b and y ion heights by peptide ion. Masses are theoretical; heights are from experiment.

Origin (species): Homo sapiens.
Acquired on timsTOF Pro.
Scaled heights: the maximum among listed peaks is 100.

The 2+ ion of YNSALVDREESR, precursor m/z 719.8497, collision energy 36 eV
262.151:100 [y(2)], 278.114:43 [b(2)], 365.146:19 [b(3)], 391.194:71 [y(3)], 436.183:62 [b(4)],
676.337:75 [y(5)], 763.362:87 [b(7)], 1177.548:16 [b(10)]

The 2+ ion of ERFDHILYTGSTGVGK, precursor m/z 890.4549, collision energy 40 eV
286.151:72 [b(2)], 360.224:58 [y(4)], 548.246:72 [b(4)], 605.325:100 [y(7)], 685.305:97 [b(5)],
706.373:54 [y(8)], 798.389:57 [b(6)], 869.436:38 [y(9)], 911.473:36 [b(7)], 1074.537:34 [b(8)],
1175.584:49 [b(9)], 1232.663:30 [y(12)]

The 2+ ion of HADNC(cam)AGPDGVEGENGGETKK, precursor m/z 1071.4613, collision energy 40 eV
209.103:22 [b(2)], 376.255:91 [y(3)], 619.341:47 [y(6)], 669.241:96 [b(6)], 726.262:56 [b(7)],
1223.475:100 [b(12)], 1473.682:93 [y(15)]

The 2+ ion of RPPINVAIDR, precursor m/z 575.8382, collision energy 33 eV
290.146:81 [y(2)], 403.230:19 [y(3)], 464.298:18 [b(4)], 474.267:38 [y(4)], 573.336:43 [y(5)],
578.341:50 [b(5)], 677.409:40 [b(6)], 687.378:36 [y(6)], 748.446:100 [b(7)], 800.462:41 [y(7)],
861.531:9 [b(8)], 897.515:54 [y(8)], 976.557:74 [b(9)], 994.568:71 [y(9)]